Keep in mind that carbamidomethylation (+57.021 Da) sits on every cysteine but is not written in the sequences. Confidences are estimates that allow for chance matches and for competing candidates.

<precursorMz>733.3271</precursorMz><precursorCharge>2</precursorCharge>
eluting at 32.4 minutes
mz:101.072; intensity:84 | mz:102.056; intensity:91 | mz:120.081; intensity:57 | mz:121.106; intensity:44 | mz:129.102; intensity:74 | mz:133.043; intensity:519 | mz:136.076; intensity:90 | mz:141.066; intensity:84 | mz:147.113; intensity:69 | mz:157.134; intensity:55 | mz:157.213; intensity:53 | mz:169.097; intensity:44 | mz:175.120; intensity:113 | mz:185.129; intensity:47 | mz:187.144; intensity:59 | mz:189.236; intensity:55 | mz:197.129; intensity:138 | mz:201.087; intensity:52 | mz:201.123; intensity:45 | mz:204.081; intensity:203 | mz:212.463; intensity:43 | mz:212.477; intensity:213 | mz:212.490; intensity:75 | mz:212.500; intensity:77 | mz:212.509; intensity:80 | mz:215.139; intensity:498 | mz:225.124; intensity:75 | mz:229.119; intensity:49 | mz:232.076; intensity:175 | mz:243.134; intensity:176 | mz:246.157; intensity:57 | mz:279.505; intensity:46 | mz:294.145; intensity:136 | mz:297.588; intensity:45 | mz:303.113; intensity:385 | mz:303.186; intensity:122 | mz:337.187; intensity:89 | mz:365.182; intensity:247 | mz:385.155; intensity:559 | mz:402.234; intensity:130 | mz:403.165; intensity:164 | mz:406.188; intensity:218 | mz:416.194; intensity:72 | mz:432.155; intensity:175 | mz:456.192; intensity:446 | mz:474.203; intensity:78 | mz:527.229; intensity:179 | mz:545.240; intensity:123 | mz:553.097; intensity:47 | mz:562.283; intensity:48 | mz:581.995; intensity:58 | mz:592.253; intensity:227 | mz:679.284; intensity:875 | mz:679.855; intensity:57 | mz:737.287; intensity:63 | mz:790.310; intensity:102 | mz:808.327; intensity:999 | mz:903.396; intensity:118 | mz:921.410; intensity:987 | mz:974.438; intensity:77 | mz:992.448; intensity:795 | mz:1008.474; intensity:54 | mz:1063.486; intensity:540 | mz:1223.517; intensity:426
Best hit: [Acetyl]-M[Oxidation]AAAAAMAEQESAR
Certainty: fairly confident
Lower-ranked matches: nothing close
Formula: C57H96N18O23S2
Calculated monoisotopic mass: 1464.6337 Da
Bond coverage: 5 of 13
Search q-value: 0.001
Measured neutral mass: 1464.640 Da
Residues whose order the peaks leave open: M1-A4, M7-S12
Identified fragments:
175.12: y1
246.16: y2
921.41: y8
992.45: y9
1063.49: y10
403.17: b4
474.20: b5
545.24: b6
903.40: y8-H2O
974.44: y9-H2O
385.16: b4-H2O
456.19: b5-H2O
527.23: b6-H2O
101.07: imm Q
102.06: imm E

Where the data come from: Protease used: trypsin. Tandem mass spectra were obtained on Q Exactive HF by means of HCD fragmentation.